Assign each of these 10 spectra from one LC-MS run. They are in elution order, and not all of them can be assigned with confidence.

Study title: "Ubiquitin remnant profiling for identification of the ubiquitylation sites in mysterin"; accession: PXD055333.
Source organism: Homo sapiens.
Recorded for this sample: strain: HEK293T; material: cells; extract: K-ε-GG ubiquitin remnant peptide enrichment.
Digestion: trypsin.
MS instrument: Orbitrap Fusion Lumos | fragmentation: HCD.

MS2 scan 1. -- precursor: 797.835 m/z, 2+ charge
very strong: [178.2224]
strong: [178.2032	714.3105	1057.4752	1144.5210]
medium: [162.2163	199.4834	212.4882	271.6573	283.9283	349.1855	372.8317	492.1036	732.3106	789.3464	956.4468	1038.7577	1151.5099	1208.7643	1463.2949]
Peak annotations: 349.1855 = y(3)+, 714.3105 = y(6)+, 956.4468 = y(7)+, 1057.4752 = y(8)+, 1144.5210 = y(9)+
Interpretation: DDGYSTK[+114.0429]DSYSSR
ID confidence: probable
Not ruled out: n/a
Mods: a diglycine remnant of ubiquitin on K7
Chemical formula: C64H95N19O29
Calculated monoisotopic mass: 1593.6543 Da
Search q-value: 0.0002
Order not fixed by the main ion series: D1-Y4, D8-Y10, S11-R13

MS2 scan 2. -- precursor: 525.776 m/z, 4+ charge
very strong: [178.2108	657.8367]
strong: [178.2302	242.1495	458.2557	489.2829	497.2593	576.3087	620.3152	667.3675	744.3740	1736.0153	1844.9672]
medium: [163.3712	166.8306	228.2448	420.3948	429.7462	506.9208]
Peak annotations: 489.2829 = y(4)+, 576.3087 = y(5)+, 458.2557 = y(7)++, 744.3740 = y(12)++, 620.3152 = y(16)+++, 242.1495 = b(2)+
Interpretation: LQASNVTNKNDPK[+114.0429]SINSR
ID confidence: probable
Not ruled out: n/a
Mods: a diglycine remnant of ubiquitin on K13
Chemical formula: C85H146N30O32
Calculated monoisotopic mass: 2099.0719 Da
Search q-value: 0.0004
Protein match: RNA-binding protein Raly (RALY, Q9UKM9)
Order not fixed by the main ion series: L1-Q2, A3-V6, T7-D11, P12-K13, I15-R18

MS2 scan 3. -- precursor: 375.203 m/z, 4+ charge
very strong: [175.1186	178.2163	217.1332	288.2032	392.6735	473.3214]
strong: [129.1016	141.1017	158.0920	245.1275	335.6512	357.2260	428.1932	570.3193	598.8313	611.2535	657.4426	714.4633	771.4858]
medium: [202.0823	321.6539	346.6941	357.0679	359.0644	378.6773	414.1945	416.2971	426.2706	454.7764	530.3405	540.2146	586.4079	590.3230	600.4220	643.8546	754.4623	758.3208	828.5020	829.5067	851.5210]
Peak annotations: 175.1186 = y(1)+, 288.2032 = y(2)+, 530.3405 = y(3)+, 714.4633 = y(5)+, 828.5020 = y(6)+, 245.1275 = b(2)+, 335.6512 = b(6)++, 392.6735 = b(7)++, 428.1932 = b(8)++, 158.0920 = y(1)-NH3+, 217.1332 = a(2)+, 202.0823 = internal-SN, 829.5067 = y(6)+ iso1
Interpretation: PFSNSHNALK[+114.0429]LR
ID confidence: secure
Not ruled out: n/a
Mods: a diglycine remnant of ubiquitin on K10
Chemical formula: C65H104N22O19
Calculated monoisotopic mass: 1496.7848 Da
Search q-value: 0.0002
Protein match: Creatine kinase B-type (CKB, P12277)
Order not fixed by the main ion series: P1-F2, S3-H6

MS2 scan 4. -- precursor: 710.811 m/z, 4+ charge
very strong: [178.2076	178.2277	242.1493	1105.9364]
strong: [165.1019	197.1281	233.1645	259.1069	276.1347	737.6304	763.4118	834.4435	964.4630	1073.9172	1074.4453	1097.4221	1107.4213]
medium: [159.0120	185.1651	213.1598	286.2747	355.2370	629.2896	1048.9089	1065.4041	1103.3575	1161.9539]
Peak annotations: 763.4118 = y(5)+, 834.4435 = y(6)+, 1105.9364 = y(17)++, 737.6304 = y(17)+++, 242.1493 = b(3)+, 355.2370 = b(4)+, 1048.9089 = y(16)-NH3++, 1097.4221 = y(17)-NH3++, 185.1651 = internal-VL-CO, 213.1598 = internal-VL, 276.1347 = internal-FQ
Interpretation: AAVLFQPC[+57.0215]GHMC[+57.0215]AC[+57.0215]ENC[+57.0215]ANLM[+15.9949]K[+114.0429]K
ID confidence: uncertain
Not ruled out: n/a

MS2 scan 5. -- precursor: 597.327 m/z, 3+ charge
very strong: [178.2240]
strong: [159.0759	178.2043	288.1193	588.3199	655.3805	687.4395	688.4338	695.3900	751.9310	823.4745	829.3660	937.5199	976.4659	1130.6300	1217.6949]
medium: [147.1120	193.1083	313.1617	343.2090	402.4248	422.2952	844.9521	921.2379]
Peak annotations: 147.1120 = y(1)+, 687.4395 = y(6)+, 1217.6949 = y(10)+, 695.3900 = y(12)++, 751.9310 = y(13)++, 844.9521 = y(15)++, 159.0759 = b(2)+, 288.1193 = b(3)+
Interpretation: TGEITASSNK[+114.0429]SLNLLK
ID confidence: probable
Not ruled out: n/a
Mods: a diglycine remnant of ubiquitin on K10
Chemical formula: C75H132N22O28
Calculated monoisotopic mass: 1788.9581 Da
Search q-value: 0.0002
Protein match: Nuclear protein localization protein 4 homolog (NPLOC4, Q8TAT6)
Order not fixed by the main ion series: T5-A6, S7-K10, S11-L15

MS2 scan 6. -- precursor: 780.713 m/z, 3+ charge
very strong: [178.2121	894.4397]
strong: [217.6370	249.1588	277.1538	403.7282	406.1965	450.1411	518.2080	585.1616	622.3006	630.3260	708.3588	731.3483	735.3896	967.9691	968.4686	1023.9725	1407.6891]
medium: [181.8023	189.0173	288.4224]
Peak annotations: 894.4397 = y(14)++, 967.9691 = y(15)++, 277.1538 = b(2)+, 406.1965 = b(3)+, 1023.9725 = y(16)-NH3++, 249.1588 = a(2)+, 968.4686 = y(15)++ iso1
Interpretation: IYEFPETDDEEENKLVK[+114.0429]K
ID confidence: outside chance
Not ruled out: IYEFPETDDEEENK[+114.0429]LVKK - outside chance

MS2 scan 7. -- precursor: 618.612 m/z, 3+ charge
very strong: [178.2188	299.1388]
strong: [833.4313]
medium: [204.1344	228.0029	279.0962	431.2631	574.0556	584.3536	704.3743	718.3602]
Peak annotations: 204.1344 = y(2)+, 431.2631 = y(4)+, 833.4313 = y(6)+, 299.1388 = a(2)+
Interpretation: YYYDGDMIC[+57.0215]K[+114.0429]VQGK
ID confidence: uncertain
Not ruled out: n/a

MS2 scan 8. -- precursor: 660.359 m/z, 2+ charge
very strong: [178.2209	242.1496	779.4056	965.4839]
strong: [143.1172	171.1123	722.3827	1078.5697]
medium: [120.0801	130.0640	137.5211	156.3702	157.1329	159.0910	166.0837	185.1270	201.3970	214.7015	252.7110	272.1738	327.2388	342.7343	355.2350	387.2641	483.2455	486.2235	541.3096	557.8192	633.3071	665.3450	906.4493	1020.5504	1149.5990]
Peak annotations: 722.3827 = y(5)+, 779.4056 = y(6)+, 965.4839 = y(7)+, 483.2455 = y(7)++, 1078.5697 = y(8)+, 1149.5990 = y(9)+, 171.1123 = b(2)+, 242.1496 = b(3)+, 355.2350 = b(4)+, 541.3096 = b(5)+, 143.1172 = a(2)+, 327.2388 = a(4)+, 157.1329 = internal-IA-CO, 185.1270 = internal-IA, 120.0801 = imm F, 159.0910 = imm W
Interpretation: GIALWGGEK[+114.0429]FK
ID confidence: favoured
Not ruled out: GIALWGGEKFK[+114.0429] - outside chance
Protein match: Eukaryotic translation initiation factor 3 subunit B (EIF3B, P55884)

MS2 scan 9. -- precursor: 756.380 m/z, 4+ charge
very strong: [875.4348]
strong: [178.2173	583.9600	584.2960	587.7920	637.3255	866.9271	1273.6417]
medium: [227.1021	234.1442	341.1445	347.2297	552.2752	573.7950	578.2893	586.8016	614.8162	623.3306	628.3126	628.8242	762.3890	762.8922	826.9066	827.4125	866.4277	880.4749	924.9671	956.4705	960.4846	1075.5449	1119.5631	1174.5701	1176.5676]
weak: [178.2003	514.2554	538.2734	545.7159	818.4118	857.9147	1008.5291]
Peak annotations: 234.1442 = y(2)+, 347.2297 = y(3)+, 880.4749 = y(7)+, 1008.5291 = y(8)+, 762.3890 = y(13)++, 826.9066 = y(14)++, 875.4348 = y(15)++, 583.9600 = y(15)+++, 924.9671 = y(16)++, 960.4846 = y(17)++, 827.4125 = b(6)+, 956.4705 = b(7)+, 552.2752 = b(8)++, 1174.5701 = b(9)+, 587.7920 = b(9)++, 1273.6417 = b(10)+, 637.3255 = b(10)++, 1119.5631 = y(9)-NH3+, 866.4277 = y(15)-H2O++, 866.9271 = y(15)-NH3++, 628.3126 = b(10)-H2O++, 227.1021 = internal-PE, 341.1445 = internal-PEN, 584.2960 = y(15)+++ iso1, 762.8922 = y(13)++ iso1
Interpretation: TPKEK[+114.0429]EEFAVPENSSVQQFKEEISK
ID confidence: uncertain
Not ruled out: TPK[+114.0429]EKEEFAVPENSSVQQFKEEISK - uncertain
Protein match: Ubiquilin-1 (UBQLN1, Q9UMX0)

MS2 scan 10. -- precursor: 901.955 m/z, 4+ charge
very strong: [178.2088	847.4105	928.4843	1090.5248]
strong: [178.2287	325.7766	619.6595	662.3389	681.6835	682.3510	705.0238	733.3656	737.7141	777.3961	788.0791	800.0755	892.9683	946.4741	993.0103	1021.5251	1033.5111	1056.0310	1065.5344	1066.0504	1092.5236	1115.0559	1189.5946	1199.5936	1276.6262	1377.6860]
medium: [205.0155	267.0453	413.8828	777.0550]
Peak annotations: 733.3656 = y(6)+, 847.4105 = y(7)+, 946.4741 = y(8)+, 1033.5111 = y(9)+, 1090.5248 = y(10)+, 1189.5946 = y(11)+, 1276.6262 = y(12)+, 1377.6860 = y(13)+, 892.9683 = b(16)++, 928.4843 = b(17)++, 993.0103 = b(18)++, 662.3389 = b(18)+++, 1021.5251 = b(19)++, 777.0550 = b(22)+++, 1056.0310 = b(20)-H2O++, 1199.5936 = b(23)-H2O++, 777.3961 = b(22)+++ iso1
Interpretation: K[+114.0429]LKTEQGGAHFSVSSLAEGSVTSVGSVNPAENFR
ID confidence: uncertain
Not ruled out: KLK[+114.0429]TEQGGAHFSVSSLAEGSVTSVGSVNPAENFR - uncertain
Protein match: X-ray repair cross-complementing protein 5 (XRCC5, P13010)